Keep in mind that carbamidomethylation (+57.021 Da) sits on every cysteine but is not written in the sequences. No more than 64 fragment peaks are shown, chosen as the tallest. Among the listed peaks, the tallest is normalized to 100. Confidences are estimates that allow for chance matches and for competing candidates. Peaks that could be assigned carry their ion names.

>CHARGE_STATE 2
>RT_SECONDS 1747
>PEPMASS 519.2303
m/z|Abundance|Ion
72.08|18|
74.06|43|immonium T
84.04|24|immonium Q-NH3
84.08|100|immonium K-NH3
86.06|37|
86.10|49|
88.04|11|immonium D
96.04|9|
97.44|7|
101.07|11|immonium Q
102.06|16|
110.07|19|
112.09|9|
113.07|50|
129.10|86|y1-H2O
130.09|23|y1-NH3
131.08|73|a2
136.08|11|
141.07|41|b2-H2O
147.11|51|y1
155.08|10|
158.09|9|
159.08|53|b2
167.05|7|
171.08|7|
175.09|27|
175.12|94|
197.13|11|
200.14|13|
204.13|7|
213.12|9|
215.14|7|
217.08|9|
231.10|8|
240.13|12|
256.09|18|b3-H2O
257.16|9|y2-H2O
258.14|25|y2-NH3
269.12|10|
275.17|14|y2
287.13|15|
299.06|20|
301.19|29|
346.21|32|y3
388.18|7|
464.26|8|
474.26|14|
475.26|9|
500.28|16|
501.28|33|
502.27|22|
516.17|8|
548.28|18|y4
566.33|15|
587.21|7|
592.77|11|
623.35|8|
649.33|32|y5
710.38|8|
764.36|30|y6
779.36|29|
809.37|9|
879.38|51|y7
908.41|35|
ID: GTDDTW(ox)AQK
Probability: 90%
Close rivals: none
Formula: C43H64N12O18 | Backbone bonds with an ion: 7 of 8 | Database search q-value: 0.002 | Protein match: Unconventional myosin-Va (Myo5a, Q99104) | Residues: 518-526 | Organism: Mus musculus | Precursor neutral mass: 1036.446 Da | Stretches of unproven order: G1-T2

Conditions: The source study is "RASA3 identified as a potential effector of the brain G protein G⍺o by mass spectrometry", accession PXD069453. Material from Mus musculus was analysed. Conditions of this sample: material: whole brain lysate immunoprecipitate; treatment: anti-Gαo IP, GTPγS; dose: 100 µM nucleotide; extract: gel plug in-gel tryptic digest. Peptides were generated by digestion with trypsin. MS/MS on Q Exactive Plus, fragmentation by HCD.